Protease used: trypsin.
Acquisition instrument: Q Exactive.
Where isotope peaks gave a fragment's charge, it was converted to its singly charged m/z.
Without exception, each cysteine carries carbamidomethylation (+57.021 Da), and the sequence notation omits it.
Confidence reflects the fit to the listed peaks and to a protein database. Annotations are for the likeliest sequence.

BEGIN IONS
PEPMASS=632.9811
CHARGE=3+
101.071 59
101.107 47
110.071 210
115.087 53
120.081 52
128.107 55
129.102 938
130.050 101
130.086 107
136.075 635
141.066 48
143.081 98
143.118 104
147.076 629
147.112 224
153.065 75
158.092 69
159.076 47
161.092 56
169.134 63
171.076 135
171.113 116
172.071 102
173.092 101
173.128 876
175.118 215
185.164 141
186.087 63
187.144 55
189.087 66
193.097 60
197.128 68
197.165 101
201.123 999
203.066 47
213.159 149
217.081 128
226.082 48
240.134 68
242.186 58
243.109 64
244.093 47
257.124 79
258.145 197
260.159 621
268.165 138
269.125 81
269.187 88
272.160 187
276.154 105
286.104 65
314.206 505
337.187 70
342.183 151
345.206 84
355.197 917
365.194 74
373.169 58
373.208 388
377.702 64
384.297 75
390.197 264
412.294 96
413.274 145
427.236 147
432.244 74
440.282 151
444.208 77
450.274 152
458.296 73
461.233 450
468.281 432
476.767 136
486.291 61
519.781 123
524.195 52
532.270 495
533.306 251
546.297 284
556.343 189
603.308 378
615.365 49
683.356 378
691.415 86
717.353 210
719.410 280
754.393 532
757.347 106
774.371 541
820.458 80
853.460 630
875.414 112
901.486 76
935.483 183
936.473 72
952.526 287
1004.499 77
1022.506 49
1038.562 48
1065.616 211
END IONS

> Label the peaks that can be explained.
101.107 -> a1, 129.102 -> y1-H2O, 130.086 -> y1-NH3, 136.075 -> imm Y, 147.112 -> y1, 242.186 -> b2, 243.109 -> int(GNA), 257.124 -> int(NAA), 258.145 -> y2-H2O, 276.154 -> y2, 373.169 -> y3-NH3, 384.297 -> a4, 390.197 -> y3, 412.294 -> b4, 444.208 -> y4-NH3, 461.233 -> y4, 532.270 -> y5, 556.343 -> b6, 603.308 -> y6, 691.415 -> a7, 717.353 -> y7, 719.410 -> b7, 757.347 -> y8-NH3, 774.371 -> y8, 820.458 -> b8, 875.414 -> y9, 935.483 -> b9, 1004.499 -> b10-H2O, 1022.506 -> b10

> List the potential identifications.
KIGISGYTDSTGNAAANEK, 0.99

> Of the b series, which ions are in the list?
b2, b4, b6, b7, b8, b9 and b10.

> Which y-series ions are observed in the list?
y1, y2, y3, y4, y5, y6, y7, y8 and y9.